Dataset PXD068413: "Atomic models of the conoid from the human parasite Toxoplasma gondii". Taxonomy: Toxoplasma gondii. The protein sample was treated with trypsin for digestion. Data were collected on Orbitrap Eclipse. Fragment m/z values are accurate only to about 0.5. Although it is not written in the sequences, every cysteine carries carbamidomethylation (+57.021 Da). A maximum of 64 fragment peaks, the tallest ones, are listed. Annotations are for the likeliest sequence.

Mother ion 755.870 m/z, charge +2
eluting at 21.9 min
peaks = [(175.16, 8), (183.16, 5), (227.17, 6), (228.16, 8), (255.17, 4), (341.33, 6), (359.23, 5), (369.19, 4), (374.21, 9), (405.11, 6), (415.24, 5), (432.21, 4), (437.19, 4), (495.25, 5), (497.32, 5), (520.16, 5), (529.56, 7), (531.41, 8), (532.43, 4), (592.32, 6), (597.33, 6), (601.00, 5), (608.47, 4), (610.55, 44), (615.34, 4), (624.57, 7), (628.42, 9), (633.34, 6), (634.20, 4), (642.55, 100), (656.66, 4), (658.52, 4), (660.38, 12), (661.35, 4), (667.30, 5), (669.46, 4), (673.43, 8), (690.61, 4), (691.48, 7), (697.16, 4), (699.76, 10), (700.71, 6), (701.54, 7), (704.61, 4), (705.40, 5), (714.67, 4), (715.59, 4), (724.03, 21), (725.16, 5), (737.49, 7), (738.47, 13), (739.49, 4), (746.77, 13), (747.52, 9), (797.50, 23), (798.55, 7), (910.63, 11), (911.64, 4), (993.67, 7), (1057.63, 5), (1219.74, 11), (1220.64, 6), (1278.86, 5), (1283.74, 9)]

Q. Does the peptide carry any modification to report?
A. Yes, as follows: oxidation on M5.

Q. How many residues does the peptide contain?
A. The peptide is 13 residues long.

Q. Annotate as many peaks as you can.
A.
175.16	y1 +R
531.41	y5
660.38	y6 +E
797.50	y7 +H
910.63	y8 +I
1057.63	y9 +M(+15.99)
1283.74	y11 +PE
642.55	y11^2+
699.76	y12^2+ +N
228.16	b2 +LN
255.17	y2-17
437.19	b4-17
746.77	parent-18^2+
661.35	y6 13C
798.55	y7 13C
911.64	y8 13C

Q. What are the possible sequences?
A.
#1 LNPEM(+15.99)IHETSAPR - near certain

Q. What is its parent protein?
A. NAD/NADP octopine/nopaline dehydrogenase, alpha-helical domain-containing protein (TGME49_290200, A0A125YGZ5), residues 388 to 400.

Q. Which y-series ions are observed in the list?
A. y1, y5, y6, y7, y8, y9, y11 and y12.

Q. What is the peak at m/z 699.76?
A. At m/z 699.76: y12^2+, corresponding to the last 12 residues (NPEMIHETSAPR), charge 2+.

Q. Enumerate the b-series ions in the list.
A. b2.